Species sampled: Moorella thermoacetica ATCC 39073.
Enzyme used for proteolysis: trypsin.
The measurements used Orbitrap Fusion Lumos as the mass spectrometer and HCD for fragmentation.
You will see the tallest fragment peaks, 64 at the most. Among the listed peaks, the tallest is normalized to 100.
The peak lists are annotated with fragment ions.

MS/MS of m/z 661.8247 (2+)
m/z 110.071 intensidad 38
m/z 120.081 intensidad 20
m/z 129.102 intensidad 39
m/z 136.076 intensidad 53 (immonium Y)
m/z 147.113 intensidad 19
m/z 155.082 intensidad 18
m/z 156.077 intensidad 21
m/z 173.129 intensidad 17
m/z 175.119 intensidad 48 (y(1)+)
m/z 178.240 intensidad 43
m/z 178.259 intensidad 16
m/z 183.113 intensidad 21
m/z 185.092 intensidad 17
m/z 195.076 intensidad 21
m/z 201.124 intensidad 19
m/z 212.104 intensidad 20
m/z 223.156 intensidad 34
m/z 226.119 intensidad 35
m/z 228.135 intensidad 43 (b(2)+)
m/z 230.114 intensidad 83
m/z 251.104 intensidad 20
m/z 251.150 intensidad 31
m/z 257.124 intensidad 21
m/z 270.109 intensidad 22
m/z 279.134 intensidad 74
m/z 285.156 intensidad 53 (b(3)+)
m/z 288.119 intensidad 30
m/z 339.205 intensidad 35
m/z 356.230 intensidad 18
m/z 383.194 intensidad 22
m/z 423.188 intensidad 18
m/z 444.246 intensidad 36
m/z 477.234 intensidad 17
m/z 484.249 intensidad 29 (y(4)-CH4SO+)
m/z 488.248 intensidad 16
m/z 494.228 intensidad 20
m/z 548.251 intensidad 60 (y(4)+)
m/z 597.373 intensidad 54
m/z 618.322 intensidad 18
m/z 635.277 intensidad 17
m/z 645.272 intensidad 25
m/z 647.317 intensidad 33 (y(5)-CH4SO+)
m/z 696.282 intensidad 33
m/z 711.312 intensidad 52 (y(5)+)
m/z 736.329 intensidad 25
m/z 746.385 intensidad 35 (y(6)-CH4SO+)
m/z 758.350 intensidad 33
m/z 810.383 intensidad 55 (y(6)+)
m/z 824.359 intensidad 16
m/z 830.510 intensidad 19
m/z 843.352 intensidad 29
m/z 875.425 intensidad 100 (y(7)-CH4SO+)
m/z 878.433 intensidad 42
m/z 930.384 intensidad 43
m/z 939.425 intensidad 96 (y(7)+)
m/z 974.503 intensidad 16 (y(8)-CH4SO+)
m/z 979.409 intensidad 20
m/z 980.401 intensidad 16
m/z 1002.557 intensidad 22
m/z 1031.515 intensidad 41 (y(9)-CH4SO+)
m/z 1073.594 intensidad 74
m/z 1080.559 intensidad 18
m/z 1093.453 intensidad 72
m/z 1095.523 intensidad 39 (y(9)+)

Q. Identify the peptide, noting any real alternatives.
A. LNGVEVYPM[Oxidation]ER
Posterior probability: 99%